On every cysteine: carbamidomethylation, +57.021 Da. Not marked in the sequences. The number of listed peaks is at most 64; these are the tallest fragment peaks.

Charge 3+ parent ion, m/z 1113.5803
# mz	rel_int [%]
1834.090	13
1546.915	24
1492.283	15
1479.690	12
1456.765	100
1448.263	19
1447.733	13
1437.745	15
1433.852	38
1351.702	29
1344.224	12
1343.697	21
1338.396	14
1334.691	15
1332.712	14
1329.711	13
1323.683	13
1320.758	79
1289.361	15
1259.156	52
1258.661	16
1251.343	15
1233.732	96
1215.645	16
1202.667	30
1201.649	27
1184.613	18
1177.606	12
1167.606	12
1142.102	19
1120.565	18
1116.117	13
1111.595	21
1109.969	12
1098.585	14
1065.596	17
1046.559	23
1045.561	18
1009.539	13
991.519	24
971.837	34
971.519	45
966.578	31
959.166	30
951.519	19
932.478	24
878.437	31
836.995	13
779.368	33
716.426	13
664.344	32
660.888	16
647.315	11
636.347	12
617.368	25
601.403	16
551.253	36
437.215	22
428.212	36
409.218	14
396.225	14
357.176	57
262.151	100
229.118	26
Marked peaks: 601.403 -> y_5 | 716.426 -> y_6 | 966.578 -> y_8 | 1233.732 -> y_11 | 617.368 -> y_11(2+) | 1320.758 -> y_12 | 660.888 -> y_12(2+) | 1433.852 -> y_13 | 1546.915 -> y_14 | 1834.090 -> y_17 | 1258.661 -> y_23(2+) | 229.118 -> b_2 | 357.176 -> b_3 | 428.212 -> b_4 | 396.225 -> internal PLGQ
Best hit: DLQAPLGQSFSCSNSSIILSPAVHLDLLSLR
P(correct): 90%
Modifications: only the fixed ones; Elemental formula: C146H240N40O47S; Precursor error: -4.5 ppm; Matched intensity: 30%; Backbone bonds with an ion: 12 of 30; From protein: Macrosialin (CD68, P34810); Residues: 266-296; Precursor neutral mass: 3337.719 Da; Order not fixed by the main ion series: D1-L2, P5-Q8, S9-N14, S15-I17, P21-V23, H24-L25, L27-R31

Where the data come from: The sample material stems from Homo sapiens. Recorded for this sample: material: lung tissue; clinical group: adjacent non-malignant lung tissue; method: nanoLC-MS/MS, Q Exactive Plus, data-dependent, label-free. Peptides were generated by digestion with trypsin. Precursors were fragmented using HCD.